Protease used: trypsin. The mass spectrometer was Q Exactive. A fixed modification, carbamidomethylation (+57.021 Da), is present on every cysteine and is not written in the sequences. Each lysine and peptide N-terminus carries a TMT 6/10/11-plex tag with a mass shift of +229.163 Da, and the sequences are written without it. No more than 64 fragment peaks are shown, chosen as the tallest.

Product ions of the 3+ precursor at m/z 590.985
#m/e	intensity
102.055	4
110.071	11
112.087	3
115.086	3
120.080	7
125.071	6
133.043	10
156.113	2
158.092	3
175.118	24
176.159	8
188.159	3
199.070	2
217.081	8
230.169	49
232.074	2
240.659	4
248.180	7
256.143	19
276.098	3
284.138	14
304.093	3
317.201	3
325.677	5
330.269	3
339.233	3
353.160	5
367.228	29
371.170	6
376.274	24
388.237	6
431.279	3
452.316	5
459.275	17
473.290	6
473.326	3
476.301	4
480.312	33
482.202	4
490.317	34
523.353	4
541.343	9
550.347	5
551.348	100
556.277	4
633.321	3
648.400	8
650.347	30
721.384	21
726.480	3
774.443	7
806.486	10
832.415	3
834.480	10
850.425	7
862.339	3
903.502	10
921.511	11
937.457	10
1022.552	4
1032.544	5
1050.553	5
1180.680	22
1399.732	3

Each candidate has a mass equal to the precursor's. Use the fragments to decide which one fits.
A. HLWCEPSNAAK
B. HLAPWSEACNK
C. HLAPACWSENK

Option B, HLAPWSEACNK.

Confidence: high
Annotated peaks: 102.055 -> E immonium; 110.071 -> H immonium; 133.043 -> C(cam) immonium; 199.070 -> int SE-H2O; 217.081 -> int SE; 230.169 -> intact tag; 232.074 -> int AC; 240.659 -> b2(2+); 256.143 -> int PW-CO; 284.138 -> int PW; 325.677 -> y3(2+); 339.233 -> a1; 353.160 -> int PWS-H2O; 367.228 -> b1; 371.170 -> int PWS; 376.274 -> y1; 452.316 -> a2; 473.290 -> y2-NH3; 480.312 -> b2; 490.317 -> y2; 523.353 -> a3; 551.348 -> b3; 633.321 -> y3-NH3; 648.400 -> b4; 650.347 -> y3; 721.384 -> y4; 806.486 -> a5; 832.415 -> y5-H2O; 834.480 -> b5; 850.425 -> y5; 903.502 -> b6-H2O; 921.511 -> b6; 937.457 -> y6; 1022.552 -> a7; 1032.544 -> b7-H2O; 1050.553 -> b7